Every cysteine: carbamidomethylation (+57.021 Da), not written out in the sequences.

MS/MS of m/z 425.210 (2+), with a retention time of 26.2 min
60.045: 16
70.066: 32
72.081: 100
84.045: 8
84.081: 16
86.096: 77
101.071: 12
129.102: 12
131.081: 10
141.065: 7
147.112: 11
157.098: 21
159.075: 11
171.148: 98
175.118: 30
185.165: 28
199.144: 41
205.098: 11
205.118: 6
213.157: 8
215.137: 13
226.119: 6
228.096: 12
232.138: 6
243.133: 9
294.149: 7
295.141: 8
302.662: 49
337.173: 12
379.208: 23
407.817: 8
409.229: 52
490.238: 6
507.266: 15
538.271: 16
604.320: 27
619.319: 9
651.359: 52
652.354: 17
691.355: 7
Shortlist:
1. ASSPQFGR (confident, 99%)
Calculated mass: 848.4141 Da; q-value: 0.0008; Protein match: Mitochondrial intermembrane space import and assembly protein 40 (MIA40, P36046); Observed mass: 848.405 Da; Peptide ends: one end was not made by the enzyme; Order not fixed by the main ion series: A1-S2
Assigned peaks: 60.045 imm(S) | 70.066 imm(P) | 84.045 imm(Q-NH3) | 101.071 imm(Q) | 131.081 a2 | 141.065 b2-H2O | 159.075 b2 | 175.118 y1 | 228.096 b3-H2O | 232.138 y2 | 294.149 y5-NH3++ | 302.662 y5++ | 337.173 y6-H2O++ | 379.208 y3 | 490.238 y4-NH3 | 507.266 y4 | 604.320 y5 | 691.355 y6

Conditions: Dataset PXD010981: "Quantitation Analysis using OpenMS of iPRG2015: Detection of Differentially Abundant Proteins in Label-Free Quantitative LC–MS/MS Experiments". The sample under study is from Saccharomyces cerevisiae. The sample: strain: S288c (ATCC 204508); material: tryptic digest of whole cells with spiked-in protein digests; spike-in mixture: sample 1. Digestion was done with trypsin. MS2 spectra: HCD, acquired on Q Exactive.